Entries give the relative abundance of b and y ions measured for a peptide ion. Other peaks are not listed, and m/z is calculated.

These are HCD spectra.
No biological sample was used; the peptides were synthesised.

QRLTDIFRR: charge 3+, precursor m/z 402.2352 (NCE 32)
175.119:47 "y1"
239.648:5 "y3++"
285.167:8 "b2"
296.190:100 "y4++"
307.666:1 "b5++"
331.220:2 "y2"
353.703:5 "y5++"
398.251:2 "b3"
404.227:13 "y6++"
460.769:22 "y7++"
478.288:6 "y3"
499.299:3 "b4"
515.793:4 "b8++"
614.326:53 "b5"
727.410:2 "b6"

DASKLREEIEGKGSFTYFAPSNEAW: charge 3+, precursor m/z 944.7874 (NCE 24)
205.097:24 "y1"
276.134:18 "y2"
586.301:4 "b10++"
703.305:36 "y6"
774.342:11 "y7"
824.420:6 "b15++"
874.944:6 "b16++"
929.469:4 "b8"
956.476:13 "b17++"
1030.010:31 "b18++"
1065.529:100 "b19++"
1157.571:7 "b21++"
1171.595:4 "b10"
1214.593:8 "b22++"
1279.114:17 "b23++"
1314.632:23 "b24++"

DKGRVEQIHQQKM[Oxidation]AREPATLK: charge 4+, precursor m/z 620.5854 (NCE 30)
147.113:82 "y1"
244.129:4 "b2"
260.197:24 "y2"
361.245:6 "y3"
407.214:15 "b7++"
457.252:3 "b4"
463.756:10 "b8++"
516.779:4 "y9++"
518.612:38 "y13+++"
529.334:11 "y5"
532.286:43 "b9++"
556.307:16 "y14+++"
580.826:8 "y10++"
596.315:27 "b10++"
598.993:9 "y15+++"
607.988:6 "b15+++"
644.856:22 "y11++"
651.002:20 "b16+++"
660.344:11 "b11++"
675.030:9 "y17+++"
685.363:9 "b6"
707.032:22 "b18+++"
708.885:45 "y12++"
724.392:10 "b12++"
740.715:100 "b19+++"
746.071:25 "y19+++"
777.414:34 "y13++"
778.410:84 "b20+++"
813.421:15 "b7"
926.505:19 "b8"
1063.564:6 "b9"
1110.569:5 "b19++"

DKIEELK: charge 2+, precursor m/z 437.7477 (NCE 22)
147.113:21 "y1"
244.129:33 "b2"
260.197:70 "y2"
357.213:9 "b3"
380.234:52 "y6++"
389.239:7 "y3"
486.256:4 "b4"
518.282:34 "y4"
615.298:37 "b5"
631.366:100 "y5"
728.383:11 "b6"
759.461:2 "y6"

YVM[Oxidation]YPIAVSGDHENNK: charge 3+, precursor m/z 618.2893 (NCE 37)
147.113:12 "y1"
261.156:12 "y2"
263.139:76 "b2"
321.154:9 "y5++"
375.199:25 "y3"
407.178:4 "y7++"
410.174:90 "b3"
450.694:22 "y8++"
500.228:9 "y9++"
504.241:23 "y4"
535.747:23 "y10++"
573.238:14 "b4"
592.289:15 "y11++"
640.815:42 "y12++"
641.300:84 "y5"
670.291:8 "b5"
722.347:8 "y13++"
756.327:9 "y6"
783.375:6 "b6"
813.349:34 "y7"
900.381:100 "y8"
999.449:49 "y9"
1070.486:86 "y10"
1183.570:19 "y11"
1280.623:33 "y12"
1443.686:2 "y13"

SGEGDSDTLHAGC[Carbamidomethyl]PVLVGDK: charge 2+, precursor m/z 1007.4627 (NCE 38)
145.061:14 "b2"
147.113:38 "y1"
262.140:30 "y2"
274.103:13 "b3"
319.161:100 "y3"
331.125:2 "b4"
418.230:78 "y4"
446.152:11 "b5"
531.314:47 "y5"
533.184:3 "b6"
576.795:7 "y11++"
630.382:4 "y6"
644.249:7 "b13++"
648.211:7 "b7"
692.775:5 "b14++"
727.435:31 "y7"
742.310:3 "b15++"
749.258:7 "b8"
862.342:8 "b9"
870.915:1 "y17++"
887.466:5 "y8"
944.487:23 "y9"
999.401:29 "b10"
1015.524:22 "y10"
1070.438:17 "b11"
1127.460:10 "b12"
1152.583:25 "y11"
1287.491:23 "b13"
1483.612:8 "b15"
1596.696:2 "b16"

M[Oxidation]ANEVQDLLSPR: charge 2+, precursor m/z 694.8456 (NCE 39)
175.119:32 "y1"
219.080:71 "b2"
272.172:55 "y2"
333.123:28 "b3"
359.204:63 "y3"
462.165:25 "b4"
472.288:33 "y4"
561.234:3 "b5"
585.372:100 "y5"
689.292:1 "b6"
700.399:43 "y6"
828.457:70 "y7"
927.526:45 "y8"
1056.568:25 "y9"
1170.611:26 "y10"
1241.648:8 "y11"

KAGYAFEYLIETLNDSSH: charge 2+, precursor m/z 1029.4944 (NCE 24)
156.077:100 "y1"
243.109:54 "y2"
330.141:45 "y3"
420.224:22 "b4"
445.168:32 "y4"
491.261:57 "b5"
559.211:47 "y5"
672.295:34 "y6"
767.372:82 "b7"
773.342:81 "y7"
902.385:79 "y8"
930.436:65 "b8"
1015.469:71 "y9"
1043.520:88 "b9"
1128.553:41 "y10"
1156.604:95 "b10"
1285.646:29 "b11"
1291.616:50 "y11"

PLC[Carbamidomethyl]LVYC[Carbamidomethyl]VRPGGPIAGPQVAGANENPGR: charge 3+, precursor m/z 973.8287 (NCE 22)
175.119:2 "y1"
211.144:21 "b2"
329.193:10 "y3"
371.175:43 "b3"
443.236:7 "y4"
484.259:43 "b4"
572.279:3 "y5"
581.299:12 "b9++"
583.327:59 "b5"
605.302:26 "y12++"
633.813:17 "y13++"
658.336:1 "b11++"
669.331:11 "y14++"
686.322:6 "y6"
686.847:2 "b12++"
746.391:17 "b6"
757.359:7 "y7"
774.400:6 "y16++"
791.915:14 "b14++"
802.911:2 "y17++"
814.380:28 "y8"
827.434:19 "b15++"
831.421:3 "y18++"
855.945:12 "b16++"
879.948:59 "y19++"
885.417:33 "y9"
906.421:7 "b7"
957.998:41 "y20++"
968.500:53 "b18++"
984.486:9 "y10"
1005.490:11 "b8"
1007.532:18 "y21++"
1018.034:23 "b19++"
1053.553:14 "b20++"
1082.064:7 "b21++"
1087.548:39 "y22++"
1117.582:3 "b22++"
1161.591:39 "b9"
1169.079:100 "y23++"
1209.597:6 "y12"
1218.614:41 "y24++"
1239.125:3 "b24++"
1266.619:15 "y13"
1275.156:26 "y25++"
1296.146:4 "b25++"
1337.656:9 "y14"
1355.171:30 "y26++"
1411.713:2 "y27++"
1582.823:4 "b14"
1653.860:5 "b15"
1710.882:3 "b16"